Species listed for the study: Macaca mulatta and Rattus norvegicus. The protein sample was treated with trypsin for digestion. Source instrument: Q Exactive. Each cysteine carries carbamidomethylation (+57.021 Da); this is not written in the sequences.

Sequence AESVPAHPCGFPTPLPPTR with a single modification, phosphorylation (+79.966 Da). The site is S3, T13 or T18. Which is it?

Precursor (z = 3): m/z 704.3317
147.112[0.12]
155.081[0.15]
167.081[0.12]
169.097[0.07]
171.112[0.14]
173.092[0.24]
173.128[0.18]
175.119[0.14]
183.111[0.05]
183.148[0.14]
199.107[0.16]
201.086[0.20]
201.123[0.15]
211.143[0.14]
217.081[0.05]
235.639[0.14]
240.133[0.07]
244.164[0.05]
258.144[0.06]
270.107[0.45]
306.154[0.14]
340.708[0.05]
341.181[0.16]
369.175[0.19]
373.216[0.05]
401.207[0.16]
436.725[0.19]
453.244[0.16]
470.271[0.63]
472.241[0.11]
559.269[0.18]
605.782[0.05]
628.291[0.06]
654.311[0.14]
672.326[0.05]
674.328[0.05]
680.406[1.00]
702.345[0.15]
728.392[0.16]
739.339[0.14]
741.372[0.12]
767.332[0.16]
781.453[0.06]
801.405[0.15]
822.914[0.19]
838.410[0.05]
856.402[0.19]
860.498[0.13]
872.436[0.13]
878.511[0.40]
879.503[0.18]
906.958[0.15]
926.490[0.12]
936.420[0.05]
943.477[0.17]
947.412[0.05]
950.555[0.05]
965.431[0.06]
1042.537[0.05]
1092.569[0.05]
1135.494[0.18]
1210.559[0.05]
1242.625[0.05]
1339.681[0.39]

So it is S3: AES[+79.9663]VPAHPCGFPTPLPPTR. ion(s): y(15)^2 at 822.914, y(8) at 878.511 and y(12) at 1339.681 | fits: S3 | does not fit: T13. Checked against y(4) at 470.271, y(6) at 680.406 and y(8) at 878.511: S3 fits, no fit for T18.

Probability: 99%
Fragment annotation: 169.10 (int. PA), 171.11 (int. PT-28), 173.09 (a(2)), 175.12 (y(1)), 183.15 (int. PL-28), 199.11 (int. PT), 201.09 (b(2)), 211.14 (int. PL), 235.64 (y(4)^2), 270.11 (b(3)-98), 306.15 (int. PAH), 340.71 (y(6)^2), 369.18 (b(4)-98), 373.22 (y(3)), 453.24 (y(4)-17), 470.27 (y(4)), 674.33 (b(7)-98), 680.41 (y(6)), 781.45 (y(7)), 822.91 (y(15)^2), 860.50 (y(8)-18), 878.51 (y(8)), 906.96 (y(17)-98^2), 1135.49 (b(11)-98), 1242.63 (y(11)), 1339.68 (y(12))